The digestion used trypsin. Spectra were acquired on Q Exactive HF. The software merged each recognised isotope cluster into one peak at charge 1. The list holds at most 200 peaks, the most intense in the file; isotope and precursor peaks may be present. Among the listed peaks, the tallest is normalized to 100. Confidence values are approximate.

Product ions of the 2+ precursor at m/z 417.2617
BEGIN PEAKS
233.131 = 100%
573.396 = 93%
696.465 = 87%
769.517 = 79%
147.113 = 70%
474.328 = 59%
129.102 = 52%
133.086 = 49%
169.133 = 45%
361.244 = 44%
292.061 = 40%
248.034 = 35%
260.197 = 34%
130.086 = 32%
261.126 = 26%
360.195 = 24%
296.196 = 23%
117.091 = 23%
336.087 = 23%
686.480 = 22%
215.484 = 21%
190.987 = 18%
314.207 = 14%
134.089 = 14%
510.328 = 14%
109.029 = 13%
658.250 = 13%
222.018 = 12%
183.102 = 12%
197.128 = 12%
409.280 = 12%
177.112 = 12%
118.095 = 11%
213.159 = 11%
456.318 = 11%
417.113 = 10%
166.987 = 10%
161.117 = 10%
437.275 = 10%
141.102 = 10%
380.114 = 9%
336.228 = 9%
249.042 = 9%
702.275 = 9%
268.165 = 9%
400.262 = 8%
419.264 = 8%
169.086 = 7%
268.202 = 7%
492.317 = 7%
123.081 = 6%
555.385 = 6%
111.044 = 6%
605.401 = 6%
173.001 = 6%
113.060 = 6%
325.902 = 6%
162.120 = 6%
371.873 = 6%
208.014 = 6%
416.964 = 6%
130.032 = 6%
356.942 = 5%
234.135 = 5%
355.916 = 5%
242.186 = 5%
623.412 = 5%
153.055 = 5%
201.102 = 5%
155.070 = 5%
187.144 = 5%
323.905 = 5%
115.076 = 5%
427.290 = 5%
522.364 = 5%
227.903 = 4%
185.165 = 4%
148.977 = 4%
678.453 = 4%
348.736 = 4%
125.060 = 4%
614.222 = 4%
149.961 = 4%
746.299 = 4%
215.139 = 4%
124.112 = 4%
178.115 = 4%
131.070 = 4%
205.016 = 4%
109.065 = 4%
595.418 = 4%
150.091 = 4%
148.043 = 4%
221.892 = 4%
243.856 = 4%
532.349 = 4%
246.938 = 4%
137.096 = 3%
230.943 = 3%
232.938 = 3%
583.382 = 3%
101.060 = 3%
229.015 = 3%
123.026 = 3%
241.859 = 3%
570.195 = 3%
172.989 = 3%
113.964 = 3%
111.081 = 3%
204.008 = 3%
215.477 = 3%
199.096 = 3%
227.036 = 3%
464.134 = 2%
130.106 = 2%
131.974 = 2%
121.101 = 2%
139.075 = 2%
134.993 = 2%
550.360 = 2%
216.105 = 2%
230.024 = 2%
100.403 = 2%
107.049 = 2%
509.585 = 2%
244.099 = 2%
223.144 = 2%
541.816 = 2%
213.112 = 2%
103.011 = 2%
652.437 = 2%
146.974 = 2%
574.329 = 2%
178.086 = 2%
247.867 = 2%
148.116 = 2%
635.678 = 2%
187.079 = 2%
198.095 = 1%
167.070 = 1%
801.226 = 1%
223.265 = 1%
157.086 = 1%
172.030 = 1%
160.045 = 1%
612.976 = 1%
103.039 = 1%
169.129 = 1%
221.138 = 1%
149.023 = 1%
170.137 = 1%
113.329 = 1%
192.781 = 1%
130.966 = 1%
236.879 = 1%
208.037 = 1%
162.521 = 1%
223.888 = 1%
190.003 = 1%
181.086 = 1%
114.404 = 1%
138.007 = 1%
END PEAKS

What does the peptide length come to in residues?
7 residues long.

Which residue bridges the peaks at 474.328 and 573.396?
That is a gap of 99.068, so it matches valine (V) (residue mass 99.068).

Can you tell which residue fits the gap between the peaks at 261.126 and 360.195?
Gap 99.069: valine (V), residue mass 99.068.

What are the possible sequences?
M[Oxidation]LVLTLK
Certainty: 0.99

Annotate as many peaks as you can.
129.102 y1-H2O
130.086 y1-NH3
130.106 y1-H2O 13C
147.113 y1
148.116 y1 13C
197.128 b2-CH4SO
233.131 a2
234.135 a2 13C
242.186 y2-H2O
260.197 y2
261.126 b2
296.196 b3-CH4SO
314.207 int(VLT)
360.195 b3
361.244 y3
409.280 b4-CH4SO
427.290 int(LVLT)
456.318 y4-H2O
474.328 y4
510.328 b5-CH4SO
555.385 y5-H2O
573.396 y5
574.329 b5
623.412 b6-CH4SO
686.480 y6

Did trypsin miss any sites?
No.

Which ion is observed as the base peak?
m/z 233.131 is assigned as a2, that is, the first 2 residues (ML), charge 1+, minus CO.

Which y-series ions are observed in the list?
y1, y2, y3, y4, y5 and y6.